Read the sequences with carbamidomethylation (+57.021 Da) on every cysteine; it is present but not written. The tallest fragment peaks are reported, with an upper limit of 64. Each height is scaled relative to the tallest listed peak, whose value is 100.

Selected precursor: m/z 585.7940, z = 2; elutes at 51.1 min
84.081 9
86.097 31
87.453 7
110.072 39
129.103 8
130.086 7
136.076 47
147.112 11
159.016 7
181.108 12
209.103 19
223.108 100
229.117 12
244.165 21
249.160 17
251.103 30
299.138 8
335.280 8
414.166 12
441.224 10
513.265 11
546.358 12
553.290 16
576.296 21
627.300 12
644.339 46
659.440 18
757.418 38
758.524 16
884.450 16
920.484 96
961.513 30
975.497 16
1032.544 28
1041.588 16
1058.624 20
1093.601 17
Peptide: SYYINQGTPK
Probability correct: 0.99
Mods: none; Elemental formula: C53H79N13O17; Calculated monoisotopic mass: 1169.5717 Da; Precursor mass error: +1.5 ppm; Backbone bonds with an ion: 5 of 9; Measured neutral mass: 1169.573 Da
Ion assignments:
84.081 9 imm(K-NH3)
86.097 31 imm(L/I)
87.453 7 ?
110.072 39 ?
129.103 8 y1-H2O
130.086 7 y1-NH3
136.076 47 imm(Y)
147.112 11 y1
159.016 7 ?
181.108 12 ?
209.103 19 ?
223.108 100 a2
229.117 12 ?
244.165 21 y2
249.160 17 ?
251.103 30 b2
299.138 8 ?
335.280 8 ?
414.166 12 b3
441.224 10 ?
513.265 11 y5-NH3
546.358 12 ?
553.290 16 ?
576.296 21 ?
627.300 12 ?
644.339 46 y6
659.440 18 ?
757.418 38 y7
758.524 16 ?
884.450 16 ?
920.484 96 y8
961.513 30 ?
975.497 16 ?
1032.544 28 ?
1041.588 16 ?
1058.624 20 ?
1093.601 17 ?

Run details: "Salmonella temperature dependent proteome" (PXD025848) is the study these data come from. The sample is from Salmonella enterica subsp. enterica serovar Typhimurium str. 14028S. The study examines how Salmonella Typhimurium adapts its proteome to growth outside the host, combining nutrient-rich (LB) or minimal (PCN) medium with growth temperatures from 8 °C to 37 °C. Whole-cell lysates of wild-type cultures at late-log phase were analysed by label-free quantification, with three biological replicates per condition. Each lower temperature was compared with 37 °C in the same medium. Recorded for this sample: strain: 14028s (NCTC 12023); genotype: wild type; material: whole cell lysate; treatment: growth temperature 20 °C; medium: LB medium. Proteins were subjected to digestion with trypsin. Mass spectrometer: Q Exactive.